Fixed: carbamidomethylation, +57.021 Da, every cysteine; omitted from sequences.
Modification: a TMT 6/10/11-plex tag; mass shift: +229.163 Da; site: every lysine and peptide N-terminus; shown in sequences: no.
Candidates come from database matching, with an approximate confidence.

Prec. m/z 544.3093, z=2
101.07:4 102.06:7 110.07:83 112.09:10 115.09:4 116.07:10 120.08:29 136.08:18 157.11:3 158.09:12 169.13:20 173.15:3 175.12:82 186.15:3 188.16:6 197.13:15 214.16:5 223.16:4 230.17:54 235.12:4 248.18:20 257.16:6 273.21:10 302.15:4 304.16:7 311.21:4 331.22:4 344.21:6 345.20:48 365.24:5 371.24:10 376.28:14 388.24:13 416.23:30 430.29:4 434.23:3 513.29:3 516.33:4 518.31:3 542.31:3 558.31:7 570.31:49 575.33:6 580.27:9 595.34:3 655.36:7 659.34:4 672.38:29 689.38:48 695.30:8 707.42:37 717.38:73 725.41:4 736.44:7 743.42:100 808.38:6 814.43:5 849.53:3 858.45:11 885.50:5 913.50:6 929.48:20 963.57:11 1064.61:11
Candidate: DAPGFPVR (very strong)
Modifications: only the fixed ones
Elemental formula: C47[13C]4H79N12[15N]O13
Explained intensity: 65%
Bond coverage: 7 of 7
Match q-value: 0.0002
Residues the ladder does not order: none
Marked peaks:
imm. R-NH3	112.09
imm. F	120.08
y(1)-H2O	157.11
y(1)-NH3	158.09
PV-CO internal	169.13
y(1)	175.12
PV internal	197.13
cleaved tag	230.17
y(2)-NH3	257.16
PGF internal	302.15
b(1)	345.20
y(3)	371.24
a(2)	388.24
b(2)	416.23
b(3)	513.29
y(4)	518.31
a(4)	542.31
y(5)-NH3	558.31
b(4)	570.31
y(5)	575.33
y(6)-NH3	655.36
y(6)	672.38
a(5)	689.38
b(5)	717.38
y(7)	743.42
b(6)	814.43
a(7)	885.50
b(7)	913.50

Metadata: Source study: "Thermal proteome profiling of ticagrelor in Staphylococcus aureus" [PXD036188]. Taxon: Staphylococcus aureus. Cells or lysate treated with ticagrelor doses, heated across a temperature range; soluble protein collected, processed by modified SP3, trypsin-digested, TMT-labelled, analysed by shotgun LC-MS/MS on a Q Exactive Orbitrap. Sample details: tmt mix: ticagrelor doses and temperatures (2D thermal proteome profiling). enzyme=trypsin. Acquisition was done on Q Exactive.